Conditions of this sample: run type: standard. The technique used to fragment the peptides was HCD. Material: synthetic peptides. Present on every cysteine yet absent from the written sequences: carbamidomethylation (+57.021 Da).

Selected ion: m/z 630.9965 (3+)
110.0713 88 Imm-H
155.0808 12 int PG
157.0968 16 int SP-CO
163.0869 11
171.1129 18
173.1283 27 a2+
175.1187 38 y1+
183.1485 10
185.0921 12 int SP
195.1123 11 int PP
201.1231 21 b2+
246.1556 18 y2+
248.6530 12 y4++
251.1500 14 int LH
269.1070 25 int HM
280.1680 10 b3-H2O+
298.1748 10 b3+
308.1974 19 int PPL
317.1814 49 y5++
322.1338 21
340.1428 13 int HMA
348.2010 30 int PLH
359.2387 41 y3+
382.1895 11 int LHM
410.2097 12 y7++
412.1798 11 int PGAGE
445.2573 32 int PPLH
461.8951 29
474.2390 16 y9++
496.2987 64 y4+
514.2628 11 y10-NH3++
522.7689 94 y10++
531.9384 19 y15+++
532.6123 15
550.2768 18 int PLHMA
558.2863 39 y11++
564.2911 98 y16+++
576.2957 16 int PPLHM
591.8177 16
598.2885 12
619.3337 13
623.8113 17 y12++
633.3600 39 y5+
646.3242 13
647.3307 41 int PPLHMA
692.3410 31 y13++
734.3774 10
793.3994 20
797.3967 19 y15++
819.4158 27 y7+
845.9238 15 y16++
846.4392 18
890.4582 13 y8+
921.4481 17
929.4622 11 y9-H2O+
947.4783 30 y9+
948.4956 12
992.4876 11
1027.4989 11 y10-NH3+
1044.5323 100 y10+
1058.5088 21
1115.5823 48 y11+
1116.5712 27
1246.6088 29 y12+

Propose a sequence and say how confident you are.
1. LSPPLHMAPGAGEHHLAR	99%